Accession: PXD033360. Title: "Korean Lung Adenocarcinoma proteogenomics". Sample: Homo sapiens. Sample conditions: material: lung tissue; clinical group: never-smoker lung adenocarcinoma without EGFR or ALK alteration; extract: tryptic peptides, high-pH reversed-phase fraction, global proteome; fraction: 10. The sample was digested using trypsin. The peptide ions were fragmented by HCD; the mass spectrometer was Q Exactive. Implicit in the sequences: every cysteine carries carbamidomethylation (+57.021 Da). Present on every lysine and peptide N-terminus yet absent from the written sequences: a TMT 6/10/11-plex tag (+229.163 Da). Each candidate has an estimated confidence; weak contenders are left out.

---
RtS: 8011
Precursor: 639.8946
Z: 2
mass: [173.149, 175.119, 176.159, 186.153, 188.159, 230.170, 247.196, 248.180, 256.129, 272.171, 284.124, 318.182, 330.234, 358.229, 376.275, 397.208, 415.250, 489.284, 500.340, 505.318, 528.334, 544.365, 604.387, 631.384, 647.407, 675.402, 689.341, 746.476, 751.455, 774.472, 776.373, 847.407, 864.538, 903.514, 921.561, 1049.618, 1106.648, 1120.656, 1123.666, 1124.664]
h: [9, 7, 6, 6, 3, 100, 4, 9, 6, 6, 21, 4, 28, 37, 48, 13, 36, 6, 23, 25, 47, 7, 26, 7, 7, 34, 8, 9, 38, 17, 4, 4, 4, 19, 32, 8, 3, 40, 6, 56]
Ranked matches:
1) QGIFVEK (high)
Formula: C54[13C]8H101N11[15N]2O15 | Intensity explained: 70% | Cleavages seen: 6 of 6 | Stretches of unproven order: none
Peak assignments: 376.28 y(1) +K; 505.32 y(2) +E; 604.39 y(3) +V; 751.46 y(4) +F; 864.54 y(5) +I; 921.56 y(6) +G; 358.23 b(1) +Q; 415.25 b(2) +G; 528.33 b(3) +I; 675.40 b(4) +F; 774.47 b(5) +V; 903.51 b(6) +E; 330.23 a(1); 500.34 a(3); 647.41 a(4); 746.48 a(5); 631.38 precursor-NH3++; 318.18 int. GIF; 230.17 whole tag